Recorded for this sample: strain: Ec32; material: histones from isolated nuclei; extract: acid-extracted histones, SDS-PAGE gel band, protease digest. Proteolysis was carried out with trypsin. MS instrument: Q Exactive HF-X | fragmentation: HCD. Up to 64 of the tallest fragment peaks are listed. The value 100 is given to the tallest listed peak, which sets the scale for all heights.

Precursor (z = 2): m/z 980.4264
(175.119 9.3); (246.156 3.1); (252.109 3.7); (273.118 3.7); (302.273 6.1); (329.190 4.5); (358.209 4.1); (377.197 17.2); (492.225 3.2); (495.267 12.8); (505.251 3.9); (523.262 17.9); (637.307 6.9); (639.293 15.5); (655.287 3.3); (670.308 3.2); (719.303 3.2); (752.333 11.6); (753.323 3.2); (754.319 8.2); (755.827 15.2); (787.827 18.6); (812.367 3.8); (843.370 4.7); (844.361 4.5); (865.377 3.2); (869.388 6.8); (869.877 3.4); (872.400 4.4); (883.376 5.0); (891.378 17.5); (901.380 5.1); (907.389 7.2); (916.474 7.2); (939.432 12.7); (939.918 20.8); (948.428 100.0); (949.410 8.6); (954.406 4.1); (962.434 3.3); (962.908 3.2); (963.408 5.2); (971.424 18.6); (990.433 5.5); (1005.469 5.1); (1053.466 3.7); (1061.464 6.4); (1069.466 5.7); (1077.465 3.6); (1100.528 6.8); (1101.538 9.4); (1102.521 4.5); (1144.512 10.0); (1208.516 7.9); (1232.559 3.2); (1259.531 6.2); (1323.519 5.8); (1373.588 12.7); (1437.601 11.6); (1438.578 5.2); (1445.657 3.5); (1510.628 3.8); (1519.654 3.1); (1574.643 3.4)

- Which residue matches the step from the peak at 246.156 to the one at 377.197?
  The spacing comes out at 131.041. That corresponds to methionine (M), residue mass 131.040.

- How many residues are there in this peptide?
  Peptide length = 18 residues.

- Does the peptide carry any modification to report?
  The answer is yes: oxidation on M9.

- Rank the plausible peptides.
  {"ASGGLHNDM(+15.99)AVHDFDMAR": "99%"}

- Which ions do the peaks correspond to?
  175.119	y1
246.156	y2
273.118	b4
377.197	y3
492.225	y4
495.267	a6
505.251	b6-H2O
523.262	b6
637.307	b7
639.293	y5
719.303	y12^2+
752.333	b8
754.319	y6
755.827	y13-CH4SO^2+
787.827	y13^2+
812.367	y14-CH4SO^2+
844.361	y14^2+
869.388	y16-CH4SO^2+
891.378	y7
901.380	y16^2+
948.428	precursor-CH4SO^2+
971.424	precursor-H2O^2+
990.433	y8
1005.469	b11-CH4SO
1069.466	b11
1144.512	y10-CH4SO
1208.516	y10
1373.588	y12-CH4SO
1437.601	y12
1519.654	b15-CH4SO
1574.643	y13